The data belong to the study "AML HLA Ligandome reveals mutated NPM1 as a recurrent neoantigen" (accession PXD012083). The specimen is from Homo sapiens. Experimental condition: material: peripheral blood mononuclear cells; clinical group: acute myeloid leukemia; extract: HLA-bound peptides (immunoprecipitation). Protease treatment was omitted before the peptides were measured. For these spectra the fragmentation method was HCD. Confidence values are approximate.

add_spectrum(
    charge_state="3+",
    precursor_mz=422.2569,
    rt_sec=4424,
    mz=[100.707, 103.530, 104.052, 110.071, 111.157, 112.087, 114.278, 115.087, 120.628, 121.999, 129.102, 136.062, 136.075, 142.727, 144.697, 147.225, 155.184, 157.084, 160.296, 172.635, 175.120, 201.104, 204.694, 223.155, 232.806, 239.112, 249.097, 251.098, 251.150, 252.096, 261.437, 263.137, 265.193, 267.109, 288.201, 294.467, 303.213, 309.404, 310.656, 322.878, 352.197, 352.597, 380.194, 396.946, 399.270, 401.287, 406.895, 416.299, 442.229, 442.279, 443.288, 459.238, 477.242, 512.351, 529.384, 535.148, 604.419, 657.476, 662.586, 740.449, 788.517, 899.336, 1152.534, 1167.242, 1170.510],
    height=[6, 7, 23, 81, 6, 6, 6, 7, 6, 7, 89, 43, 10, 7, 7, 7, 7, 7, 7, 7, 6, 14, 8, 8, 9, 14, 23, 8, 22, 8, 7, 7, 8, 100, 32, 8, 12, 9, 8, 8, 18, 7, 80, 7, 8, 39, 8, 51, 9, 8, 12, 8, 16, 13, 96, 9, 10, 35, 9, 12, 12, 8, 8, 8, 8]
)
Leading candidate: (ac)-SHLPMKLLRK
Confidence in the match: 99%
Mods: acetylation on the N-terminus
Chemical formula: C57H101N17O13S
Precursor mass error: +0.3 ppm
Intensity explained: 63%
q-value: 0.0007
Order taken from the database: S1-H2, R9-K10
Peak identities:
104.052 → imm(M)
110.071 → imm(H)
112.087 → imm(R-NH3)
129.102 → y1-H2O
223.155 → internal HL-CO
239.112 → a2
249.097 → b2-H2O
251.150 → internal HL
265.193 → y4++
267.109 → b2
303.213 → y2
352.197 → a3
380.194 → b3
399.270 → y3-NH3
416.299 → y3
443.288 → y7++
459.238 → b4-H2O
477.242 → b4
512.351 → y4-NH3
529.384 → y4
657.476 → y5
788.517 → y6